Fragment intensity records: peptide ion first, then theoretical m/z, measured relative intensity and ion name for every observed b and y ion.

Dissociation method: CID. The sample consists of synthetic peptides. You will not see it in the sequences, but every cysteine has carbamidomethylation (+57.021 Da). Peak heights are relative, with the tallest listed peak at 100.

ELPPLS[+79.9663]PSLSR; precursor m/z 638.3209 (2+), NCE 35
468.731,22% <y8(2+)>
517.258,100% <y9(2+)>
550.324,1% <b5>
726.318,6% <y6>
936.455,3% <y8>
1033.508,2% <y9>

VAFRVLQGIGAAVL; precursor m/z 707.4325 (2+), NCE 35
231.170,3% <y2>
302.207,1% <y3>
430.266,10% <y5>
474.282,2% <b4>
492.803,4% <b9(2+)>
521.314,3% <b10(2+)>
543.350,3% <y6>
548.846,2% <y11(2+)>
556.832,28% <b11(2+)>
573.351,2% <b5>
592.351,100% <b12(2+)>
600.372,10% <y7>
622.380,3% <y12(2+)>
641.885,71% <b13(2+)>
657.898,3% <y13(2+)>
686.435,8% <b6>
728.430,5% <y8>
814.493,15% <b7>
841.514,2% <y9>
871.515,3% <b8>
940.583,1% <y10>
984.599,50% <b9>
1041.620,5% <b10>
1112.657,8% <b11>
1183.695,11% <b12>

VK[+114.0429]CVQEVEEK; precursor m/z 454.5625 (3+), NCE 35
147.113,2% <y1>
251.626,2% <b3(2+)>
252.637,5% <y4(2+)>
276.155,11% <y2>
301.160,19% <b4(2+)>
317.158,3% <y5(2+)>
342.214,17% <b2>
365.189,88% <b5(2+)>
381.187,16% <y6(2+)>
405.198,21% <y3>
429.711,43% <b6(2+)>
430.722,18% <y7(2+)>
479.245,18% <b7(2+)>
502.244,23% <b3>
504.266,54% <y4>
510.737,11% <y8(2+)>
543.766,7% <b8(2+)>
601.313,30% <b4>
608.287,6% <b9(2+)>
631.806,4% <y9(2+)>
633.309,100% <y5>
729.371,8% <b5>
761.368,14% <y6>
858.414,4% <b6>

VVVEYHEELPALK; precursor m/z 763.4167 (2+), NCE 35
260.197,4% <y2>
298.213,4% <b3>
331.234,3% <y3>
364.192,4% <b6(2+)>
427.255,6% <b4>
428.287,45% <y4>
468.761,8% <y8(2+)>
541.371,18% <y5>
550.293,17% <y9(2+)>
590.318,4% <b5>
598.303,3% <b10(2+)>
614.814,15% <y10(2+)>
633.822,3% <b11(2+)>
664.348,100% <y11(2+)>
670.413,16% <y6>
713.882,13% <y12(2+)>
727.377,16% <b6>
799.456,32% <y7>
856.420,11% <b7>
936.515,57% <y8>
985.463,27% <b8>
1098.547,51% <b9>
1099.578,60% <y9>
1195.599,2% <b10>
1228.621,19% <y10>
1266.636,12% <b11>
1327.689,14% <y11>
1379.721,12% <b12>

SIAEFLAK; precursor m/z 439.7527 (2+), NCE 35
201.123,37% <b2>
218.150,2% <y2>
272.160,3% <b3>
396.237,1% <y7(2+)>
401.203,1% <b4>
478.302,3% <y4>
607.345,7% <y5>
661.356,2% <b6>
678.382,100% <y6>
732.393,1% <b7>

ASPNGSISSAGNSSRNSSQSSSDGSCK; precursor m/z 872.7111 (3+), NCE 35
451.197,11% <y4>
908.380,22% <y18(2+)>
951.896,33% <y19(2+)>
995.412,100% <y20(2+)>
1051.954,44% <y21(2+)>
1095.470,22% <y22(2+)>
1123.981,33% <y23(2+)>
1181.002,22% <y24(2+)>
1229.528,44% <y25(2+)>

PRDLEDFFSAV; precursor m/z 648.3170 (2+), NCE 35
189.123,4% <y2>
254.161,4% <b2>
276.155,16% <y3>
306.161,3% <b5(2+)>
363.674,5% <b6(2+)>
369.188,4% <b3>
423.224,15% <y4>
437.209,5% <b7(2+)>
482.272,6% <b4>
510.743,14% <b8(2+)>
554.259,55% <b9(2+)>
570.292,18% <y5>
589.777,100% <b10(2+)>
599.791,2% <y10(2+)>
611.315,31% <b5>
685.319,3% <y6>
726.342,42% <b6>
814.362,3% <y7>
873.410,40% <b7>
927.446,2% <y8>
1020.479,64% <b8>
1107.510,23% <b9>
1178.548,12% <b10>

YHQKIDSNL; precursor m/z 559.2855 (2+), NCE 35
246.145,4% <y2>
301.130,100% <b2>
333.177,5% <y3>
393.201,2% <b6(2+)>
429.188,25% <b3>
436.717,4% <b7(2+)>
448.204,6% <y4>
477.754,59% <y8(2+)>
493.738,46% <b8(2+)>
670.367,10% <b5>
689.383,22% <y6>
785.394,20% <b6>
817.441,80% <y7>
872.426,7% <b7>

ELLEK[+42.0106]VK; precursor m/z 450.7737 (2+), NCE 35
147.113,95% <y1>
243.134,40% <b2>
246.181,32% <y2>
273.168,4% <y4(2+)>
328.187,4% <b5(2+)>
329.710,100% <y5(2+)>
356.218,16% <b3>
377.721,10% <b6(2+)>
386.252,18% <y6(2+)>
416.287,91% <y3>
485.261,4% <b4>
545.329,83% <y4>
655.366,3% <b5>
658.413,96% <y5>
754.435,38% <b6>
771.497,13% <y6>